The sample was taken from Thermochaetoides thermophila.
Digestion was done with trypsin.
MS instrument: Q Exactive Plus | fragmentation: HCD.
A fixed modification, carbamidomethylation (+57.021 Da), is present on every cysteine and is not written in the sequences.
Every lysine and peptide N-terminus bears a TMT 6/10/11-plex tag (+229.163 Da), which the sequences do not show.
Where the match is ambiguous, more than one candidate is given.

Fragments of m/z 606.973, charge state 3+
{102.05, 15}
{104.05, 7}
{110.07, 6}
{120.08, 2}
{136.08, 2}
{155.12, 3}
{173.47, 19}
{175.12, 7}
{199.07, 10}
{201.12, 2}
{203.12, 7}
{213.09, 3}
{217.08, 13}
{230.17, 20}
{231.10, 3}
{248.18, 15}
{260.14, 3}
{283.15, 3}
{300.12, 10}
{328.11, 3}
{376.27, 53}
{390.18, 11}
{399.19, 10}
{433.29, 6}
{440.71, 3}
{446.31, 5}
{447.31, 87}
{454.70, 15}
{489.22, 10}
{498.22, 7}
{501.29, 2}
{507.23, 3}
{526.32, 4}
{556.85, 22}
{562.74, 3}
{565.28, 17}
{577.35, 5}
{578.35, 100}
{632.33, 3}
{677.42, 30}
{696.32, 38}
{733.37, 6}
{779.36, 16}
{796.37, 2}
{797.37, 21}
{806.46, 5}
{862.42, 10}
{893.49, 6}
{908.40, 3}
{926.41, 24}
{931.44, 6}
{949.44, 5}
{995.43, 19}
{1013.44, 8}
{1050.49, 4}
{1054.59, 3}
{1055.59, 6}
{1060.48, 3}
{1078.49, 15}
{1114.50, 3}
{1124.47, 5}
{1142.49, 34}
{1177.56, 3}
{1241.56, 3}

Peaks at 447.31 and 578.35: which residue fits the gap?
Gap of 131.04 observed, consistent with residue mass 131.04 for methionine (M).

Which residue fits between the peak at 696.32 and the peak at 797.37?
The residue matching the gap of 101.05 is threonine (T), residue mass 101.05.

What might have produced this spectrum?
M(ox)STMTESEVMAK 99%

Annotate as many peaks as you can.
{"y1": 376.27, "y2": 447.31, "y3": 578.35, "y4": 677.42, "y5": 806.46, "y6": 893.49, "b3": 565.28, "b4": 696.32, "b5": 797.37, "b6": 926.41, "b7": 1013.44, "b8": 1142.49, "b9": 1241.56, "b3-CH4SO": 501.29, "b4-CH4SO": 632.33, "b5-CH4SO": 733.37, "b5-H2O": 779.36, "b6-CH4SO": 862.42, "b6-H2O": 908.40, "b7-CH4SO": 949.44, "b7-H2O": 995.43, "b8-CH4SO": 1078.49, "b8-H2O": 1124.47, "b9-CH4SO": 1177.56, "a8": 1114.50, "internal ES-H2O": 199.07, "internal TE-H2O": 213.09, "internal ES": 217.08, "internal TE": 231.10, "imm. E": 102.05, "imm. M": 104.05, "whole tag": 230.17}

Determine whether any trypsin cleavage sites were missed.
None were missed.

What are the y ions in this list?
y1, y2, y3, y4, y5 and y6.

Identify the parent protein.
non-specific serine/threonine protein kinase (CTHT_0023350, G0S4S4, Chaetomium thermophilum), residues 528 to 539.

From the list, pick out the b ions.
b3, b4, b5, b6, b7, b8 and b9.